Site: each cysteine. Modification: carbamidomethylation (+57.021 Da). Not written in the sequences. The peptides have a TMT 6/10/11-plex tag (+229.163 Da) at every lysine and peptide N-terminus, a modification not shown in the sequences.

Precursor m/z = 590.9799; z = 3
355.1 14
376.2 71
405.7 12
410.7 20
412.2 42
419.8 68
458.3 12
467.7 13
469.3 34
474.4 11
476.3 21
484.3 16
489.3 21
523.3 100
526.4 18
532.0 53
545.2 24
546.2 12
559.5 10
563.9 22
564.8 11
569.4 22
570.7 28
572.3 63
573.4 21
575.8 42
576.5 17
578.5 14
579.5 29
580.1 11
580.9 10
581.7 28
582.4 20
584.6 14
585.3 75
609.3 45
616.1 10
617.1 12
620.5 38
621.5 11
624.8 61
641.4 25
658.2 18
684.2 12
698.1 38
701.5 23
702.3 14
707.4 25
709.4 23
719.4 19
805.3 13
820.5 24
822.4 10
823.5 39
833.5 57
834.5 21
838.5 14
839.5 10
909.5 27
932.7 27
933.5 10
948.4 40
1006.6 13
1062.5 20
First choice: SFENIQNWM(ox)K (prob. 0.99)
PTMs: oxidation on M9
Molecular formula: C74[13C]8H125N17[15N]2O22S
Error: +0.1 ppm
Share of listed intensity explained: 38%
Bond coverage: 6 of 9
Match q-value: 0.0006
Neutral mass: 1769.918 Da
Fragment annotation: {"y1": 376.2, "b5²⁺": 410.7, "y4²⁺": 412.2, "y5²⁺": 476.3, "y2": 523.3, "b7²⁺": 532.0, "p-H2O³⁺": 585.3, "b8²⁺": 624.8, "b9²⁺": 698.1, "b4": 707.4, "y3": 709.4, "b5": 820.5, "y4": 823.5, "b6": 948.4, "b7": 1062.5}

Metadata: Organism of origin: Homo sapiens. Recorded for this sample: fraction: 17. The enzyme used for digestion was trypsin. Spectra were acquired by CID fragmentation; the instrument was Orbitrap Fusion Lumos. Fragment masses are of low resolution, good to about 0.5 m/z.